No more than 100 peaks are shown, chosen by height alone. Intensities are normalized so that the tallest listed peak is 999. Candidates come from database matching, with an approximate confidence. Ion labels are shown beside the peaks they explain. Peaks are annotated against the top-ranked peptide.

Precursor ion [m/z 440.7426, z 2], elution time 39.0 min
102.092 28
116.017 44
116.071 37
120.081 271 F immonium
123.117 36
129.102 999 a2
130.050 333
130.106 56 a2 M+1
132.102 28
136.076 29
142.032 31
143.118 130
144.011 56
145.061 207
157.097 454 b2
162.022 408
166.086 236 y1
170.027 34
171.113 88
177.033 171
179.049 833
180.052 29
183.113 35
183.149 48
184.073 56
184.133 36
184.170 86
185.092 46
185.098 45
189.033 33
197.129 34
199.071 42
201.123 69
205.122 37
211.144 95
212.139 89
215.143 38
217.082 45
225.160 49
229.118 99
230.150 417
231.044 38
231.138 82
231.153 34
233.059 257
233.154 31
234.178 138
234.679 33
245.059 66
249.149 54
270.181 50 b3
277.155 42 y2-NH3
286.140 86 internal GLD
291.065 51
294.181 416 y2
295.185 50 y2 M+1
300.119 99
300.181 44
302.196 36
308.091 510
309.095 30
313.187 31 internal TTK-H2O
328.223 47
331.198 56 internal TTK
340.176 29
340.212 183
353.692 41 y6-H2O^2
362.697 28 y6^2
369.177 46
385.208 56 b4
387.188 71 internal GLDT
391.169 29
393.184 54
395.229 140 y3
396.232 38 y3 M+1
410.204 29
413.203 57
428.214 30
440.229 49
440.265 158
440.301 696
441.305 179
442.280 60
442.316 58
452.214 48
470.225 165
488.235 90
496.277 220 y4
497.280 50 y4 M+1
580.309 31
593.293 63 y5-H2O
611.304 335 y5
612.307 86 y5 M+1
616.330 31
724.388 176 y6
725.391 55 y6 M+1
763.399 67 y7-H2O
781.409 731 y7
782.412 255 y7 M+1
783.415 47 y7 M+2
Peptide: VGLDTTKF
Est. probability: 99%
Mods: none
Molecular formula: C40H65N9O13
Calculated mass: 879.4702 Da
Mass error: +0.5 ppm
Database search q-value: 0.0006
From protein: Hydroxyacyl-coenzyme A dehydrogenase, mitochondrial (Hadh, Q61425)
Residues: 265-272
Precursor neutral mass: 879.471 Da
Residues the ladder does not order: none

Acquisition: The sample analysed here came from Mus musculus. Digestion: none; peptides measured without protease treatment. The peptide ions were fragmented by HCD.